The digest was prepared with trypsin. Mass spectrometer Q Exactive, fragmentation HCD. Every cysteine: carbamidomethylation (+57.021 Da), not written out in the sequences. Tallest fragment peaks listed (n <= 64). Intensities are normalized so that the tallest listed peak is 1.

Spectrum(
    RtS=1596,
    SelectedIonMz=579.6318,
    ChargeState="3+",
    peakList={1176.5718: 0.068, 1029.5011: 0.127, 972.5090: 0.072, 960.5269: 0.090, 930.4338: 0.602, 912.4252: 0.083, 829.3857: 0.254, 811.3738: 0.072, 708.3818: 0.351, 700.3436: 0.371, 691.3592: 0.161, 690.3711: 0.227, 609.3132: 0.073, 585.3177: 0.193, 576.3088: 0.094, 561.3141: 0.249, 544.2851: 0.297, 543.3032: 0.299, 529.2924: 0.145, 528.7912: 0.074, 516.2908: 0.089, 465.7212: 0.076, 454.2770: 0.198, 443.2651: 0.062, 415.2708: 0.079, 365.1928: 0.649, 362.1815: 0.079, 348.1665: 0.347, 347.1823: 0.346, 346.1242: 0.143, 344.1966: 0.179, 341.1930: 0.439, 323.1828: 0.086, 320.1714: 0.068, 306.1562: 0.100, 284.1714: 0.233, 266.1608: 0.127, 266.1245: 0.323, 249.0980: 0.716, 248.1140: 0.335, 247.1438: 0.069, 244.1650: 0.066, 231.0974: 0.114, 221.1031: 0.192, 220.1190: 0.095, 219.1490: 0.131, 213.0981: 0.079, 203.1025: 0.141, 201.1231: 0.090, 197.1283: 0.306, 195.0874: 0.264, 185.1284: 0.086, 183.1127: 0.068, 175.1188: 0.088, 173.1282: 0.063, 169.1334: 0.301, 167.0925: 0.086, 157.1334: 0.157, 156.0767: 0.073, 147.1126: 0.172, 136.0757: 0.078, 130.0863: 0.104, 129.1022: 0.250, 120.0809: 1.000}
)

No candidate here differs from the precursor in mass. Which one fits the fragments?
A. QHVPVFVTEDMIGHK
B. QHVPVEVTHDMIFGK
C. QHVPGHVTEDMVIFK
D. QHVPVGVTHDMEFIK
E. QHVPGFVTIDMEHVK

Pick A, QHVPVFVTEDMIGHK.

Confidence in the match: 0.99
Marked peaks: [(120.08, "F immonium"), (129.10, "y1-H2O"), (130.09, "y1-NH3"), (147.11, "y1"), (167.09, "internal GH-CO"), (169.13, "internal VP-CO"), (173.13, "internal VT-CO"), (183.11, "internal VT-H2O"), (195.09, "internal GH"), (197.13, "internal VP"), (201.12, "internal VT"), (203.10, "internal TE-CO"), (219.15, "internal VF-CO"), (231.10, "internal TE"), (247.14, "internal VF"), (248.11, "b2-H2O"), (249.10, "b2-NH3"), (266.12, "b2"), (266.16, "y2-H2O"), (284.17, "y2"), (323.18, "y3-H2O"), (341.19, "y3"), (344.20, "internal PVF"), (346.12, "internal TED"), (347.18, "b3-H2O"), (348.17, "b3-NH3"), (365.19, "b3"), (443.27, "internal VPVF"), (454.28, "y4"), (465.72, "y8++"), (543.30, "b5-H2O"), (544.29, "b5-NH3"), (561.31, "b5"), (585.32, "y5"), (690.37, "b6-H2O"), (691.36, "b6-NH3"), (700.34, "y6"), (708.38, "b6"), (811.37, "y7-H2O"), (829.39, "y7"), (912.43, "y8-H2O"), (930.43, "y8"), (1029.50, "y9"), (1176.57, "y10")]